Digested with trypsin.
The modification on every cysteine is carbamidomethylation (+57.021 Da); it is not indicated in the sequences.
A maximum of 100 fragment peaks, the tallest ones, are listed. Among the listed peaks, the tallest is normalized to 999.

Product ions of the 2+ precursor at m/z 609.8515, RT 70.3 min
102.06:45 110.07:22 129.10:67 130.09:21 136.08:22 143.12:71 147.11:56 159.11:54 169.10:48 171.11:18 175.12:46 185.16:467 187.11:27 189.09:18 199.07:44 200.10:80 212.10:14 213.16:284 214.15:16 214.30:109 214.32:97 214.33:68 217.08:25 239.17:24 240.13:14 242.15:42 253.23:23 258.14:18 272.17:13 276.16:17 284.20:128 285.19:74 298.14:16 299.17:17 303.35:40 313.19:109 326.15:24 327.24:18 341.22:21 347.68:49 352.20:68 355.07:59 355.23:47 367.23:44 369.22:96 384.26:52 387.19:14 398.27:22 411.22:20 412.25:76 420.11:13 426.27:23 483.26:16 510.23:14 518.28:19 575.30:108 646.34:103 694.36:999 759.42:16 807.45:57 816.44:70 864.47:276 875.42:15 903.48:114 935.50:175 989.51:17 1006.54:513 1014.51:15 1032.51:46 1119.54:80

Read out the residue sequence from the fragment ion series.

The precursor's neutral mass is 1217.688 Da, given m/z 609.8515 and charge 2+.

y series read C-terminus first; origin at water plus a proton (19.018):
y1 175.12: +156.10 = R
y2 272.17: +97.05 = P
y3 369.22: +97.05 = P
y4 483.26: +114.04 = N
y6 694.36: +211.10 = maybe N + P; order not shown
y7 807.45: +113.09 = L/I
y8 864.47: +57.02 = G
y9 935.50: +71.03 = A
y10 1006.54: +71.04 = A
Subtract the last y ion from the whole peptide (MH+): 212.16 = maybe L/I + V; order not shown

Reading from the N-terminal end, the b series starts at a proton (1.007):
b2 213.16: +212.15 = maybe L/I + V; order not shown
b3 284.20: +71.04 = A
b4 355.23: +71.03 = A
b5 412.25: +57.02 = G

That gives (212.15 Da)AAGL(211.10 Da)NPPR; these steps do not settle the rest. I and L are not distinguished.

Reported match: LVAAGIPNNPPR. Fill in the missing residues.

212.15: LV, 212.152 by calculation
211.10: PN, 211.096 by calculation
Whole peptide: calculated 1217.688 Da, measured 1217.688.

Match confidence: 99%
Labelled peaks: [(143.12, "int VA-CO"), (171.11, "int VA"), (175.12, "y1"), (185.16, "a2"), (200.10, "int AAG"), (212.10, "int PN"), (213.16, "b2"), (242.15, "int VAA"), (272.17, "y2"), (284.20, "b3"), (299.17, "int VAAG"), (313.19, "int AAGI"), (326.15, "int PNN"), (327.24, "a4"), (347.68, "y6++"), (352.20, "y3-NH3"), (355.23, "b4"), (369.22, "y3"), (384.26, "a5"), (412.25, "b5"), (483.26, "y4"), (694.36, "y6"), (807.45, "y7"), (864.47, "y8"), (935.50, "y9"), (989.51, "y10-NH3"), (1006.54, "y10")]